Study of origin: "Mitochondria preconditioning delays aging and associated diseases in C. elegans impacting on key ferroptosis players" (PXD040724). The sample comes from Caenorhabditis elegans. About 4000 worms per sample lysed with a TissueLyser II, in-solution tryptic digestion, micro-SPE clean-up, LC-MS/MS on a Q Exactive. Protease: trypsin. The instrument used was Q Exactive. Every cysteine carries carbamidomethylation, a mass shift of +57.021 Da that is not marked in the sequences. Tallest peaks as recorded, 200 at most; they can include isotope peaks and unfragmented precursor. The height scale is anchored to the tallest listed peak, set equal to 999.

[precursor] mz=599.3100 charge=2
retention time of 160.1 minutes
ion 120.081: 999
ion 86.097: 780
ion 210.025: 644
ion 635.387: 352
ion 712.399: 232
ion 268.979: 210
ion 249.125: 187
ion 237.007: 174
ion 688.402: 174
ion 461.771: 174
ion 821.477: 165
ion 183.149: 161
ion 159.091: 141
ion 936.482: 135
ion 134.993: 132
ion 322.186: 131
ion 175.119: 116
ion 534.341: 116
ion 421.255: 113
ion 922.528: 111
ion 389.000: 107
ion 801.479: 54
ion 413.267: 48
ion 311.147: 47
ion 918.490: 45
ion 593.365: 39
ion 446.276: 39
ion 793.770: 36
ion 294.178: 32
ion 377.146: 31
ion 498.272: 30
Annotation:
y1 +R: 175.119
y2 +F: 322.186
y3 +V: 421.255
y4 +L: 534.341
y5 +T: 635.387
y6 +W: 821.477
y7 +D: 936.482
b4: 377.146
y7-18: 918.490
immonium L/I: 86.097
immonium F: 120.081
immonium W: 159.091
Peptide: GGFDWTLVFR 99%
Mods: none | Chemical formula: C58H80N14O14 | Calculated mass: 1196.5978 Da | Matched intensity: 54% | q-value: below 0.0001 | Protein: Polypeptide N-acetylgalactosaminyltransferase 4 (gly-4, Q8I136) | Taxon: Caenorhabditis elegans | Residues the ladder does not order: G1-F3